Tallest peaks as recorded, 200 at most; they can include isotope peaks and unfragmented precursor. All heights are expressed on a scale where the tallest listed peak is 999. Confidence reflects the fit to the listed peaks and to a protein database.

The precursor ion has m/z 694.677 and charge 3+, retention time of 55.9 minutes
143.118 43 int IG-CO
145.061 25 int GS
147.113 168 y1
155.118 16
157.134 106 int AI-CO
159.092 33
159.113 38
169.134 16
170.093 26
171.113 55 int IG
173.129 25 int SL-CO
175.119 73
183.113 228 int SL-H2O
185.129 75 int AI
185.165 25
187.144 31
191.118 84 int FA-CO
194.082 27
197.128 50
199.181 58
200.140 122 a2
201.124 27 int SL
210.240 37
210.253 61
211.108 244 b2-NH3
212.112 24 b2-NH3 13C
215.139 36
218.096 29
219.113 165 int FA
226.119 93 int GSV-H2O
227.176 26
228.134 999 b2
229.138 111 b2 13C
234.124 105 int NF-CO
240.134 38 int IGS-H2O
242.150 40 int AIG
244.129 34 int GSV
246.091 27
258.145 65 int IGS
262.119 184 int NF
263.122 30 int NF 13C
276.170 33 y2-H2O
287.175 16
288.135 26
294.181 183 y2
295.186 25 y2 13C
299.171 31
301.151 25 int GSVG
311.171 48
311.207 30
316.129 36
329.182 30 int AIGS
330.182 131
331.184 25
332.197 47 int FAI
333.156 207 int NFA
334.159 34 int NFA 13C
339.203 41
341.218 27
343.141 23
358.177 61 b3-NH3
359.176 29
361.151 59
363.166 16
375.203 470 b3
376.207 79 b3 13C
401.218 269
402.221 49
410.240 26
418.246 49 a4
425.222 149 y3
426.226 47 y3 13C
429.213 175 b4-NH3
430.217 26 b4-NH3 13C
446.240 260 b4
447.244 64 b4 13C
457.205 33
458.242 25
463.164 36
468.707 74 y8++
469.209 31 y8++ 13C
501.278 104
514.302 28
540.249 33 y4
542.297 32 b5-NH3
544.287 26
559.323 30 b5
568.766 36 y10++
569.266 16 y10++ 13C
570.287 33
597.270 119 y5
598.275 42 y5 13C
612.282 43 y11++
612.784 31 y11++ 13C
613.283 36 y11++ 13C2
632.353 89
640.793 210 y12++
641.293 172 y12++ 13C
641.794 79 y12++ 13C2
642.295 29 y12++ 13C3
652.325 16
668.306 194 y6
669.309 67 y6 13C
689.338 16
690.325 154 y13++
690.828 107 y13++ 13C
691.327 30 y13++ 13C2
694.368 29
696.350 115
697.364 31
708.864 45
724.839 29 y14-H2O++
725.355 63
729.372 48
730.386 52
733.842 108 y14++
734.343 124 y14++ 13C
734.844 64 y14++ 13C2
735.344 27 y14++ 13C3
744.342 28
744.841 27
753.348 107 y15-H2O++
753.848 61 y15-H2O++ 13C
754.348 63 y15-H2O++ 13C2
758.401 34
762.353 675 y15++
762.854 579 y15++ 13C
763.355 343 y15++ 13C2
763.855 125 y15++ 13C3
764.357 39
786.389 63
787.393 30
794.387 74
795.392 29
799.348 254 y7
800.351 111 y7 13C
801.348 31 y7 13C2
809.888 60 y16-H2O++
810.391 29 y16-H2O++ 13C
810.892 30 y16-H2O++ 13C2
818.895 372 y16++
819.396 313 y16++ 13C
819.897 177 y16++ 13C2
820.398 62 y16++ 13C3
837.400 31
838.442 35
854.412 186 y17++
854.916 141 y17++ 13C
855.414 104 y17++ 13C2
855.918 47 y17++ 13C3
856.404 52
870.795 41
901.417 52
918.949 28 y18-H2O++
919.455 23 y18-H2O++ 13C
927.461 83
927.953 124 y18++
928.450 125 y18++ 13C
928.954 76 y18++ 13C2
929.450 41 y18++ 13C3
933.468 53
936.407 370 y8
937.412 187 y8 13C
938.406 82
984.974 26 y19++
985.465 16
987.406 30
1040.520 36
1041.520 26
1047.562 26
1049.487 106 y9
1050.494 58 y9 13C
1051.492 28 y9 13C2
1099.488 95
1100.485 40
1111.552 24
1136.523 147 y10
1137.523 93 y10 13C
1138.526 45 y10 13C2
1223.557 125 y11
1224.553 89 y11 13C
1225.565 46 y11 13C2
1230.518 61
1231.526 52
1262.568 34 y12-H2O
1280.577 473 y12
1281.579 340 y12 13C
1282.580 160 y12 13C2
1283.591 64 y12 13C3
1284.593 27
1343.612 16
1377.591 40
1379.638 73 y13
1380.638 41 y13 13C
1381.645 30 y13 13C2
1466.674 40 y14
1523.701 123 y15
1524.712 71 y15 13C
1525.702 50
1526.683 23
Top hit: LNFAIGSVGSSLHMAGDMFK
Match confidence: high
PTMs: none
Monoisotopic mass: 2081.0074 Da
Matched intensity: 80%
Backbone bonds with an ion: 19 of 19
Protein match: Probable extra-cytoplasmic solute receptor (H16_B0053, Q0K565)
Taxon: Cupriavidus necator
Residues whose order the peaks leave open: none

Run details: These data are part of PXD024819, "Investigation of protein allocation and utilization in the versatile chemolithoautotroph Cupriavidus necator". The biological source of the sample is Cupriavidus necator H16. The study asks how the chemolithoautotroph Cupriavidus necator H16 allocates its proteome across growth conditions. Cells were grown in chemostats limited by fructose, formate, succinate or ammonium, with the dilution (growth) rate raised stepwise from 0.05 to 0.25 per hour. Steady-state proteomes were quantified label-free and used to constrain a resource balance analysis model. Experimental condition: strain: H16 (DSM 428); genome: GCA_000009285.2; material: whole cells; setting: chemostat steady state; medium: minimal medium, ammonium limitation (fructose carbon source); dilution rate: 0.25 per hour. The proteins had been digested by trypsin. MS instrument: Q Exactive HF | fragmentation: HCD.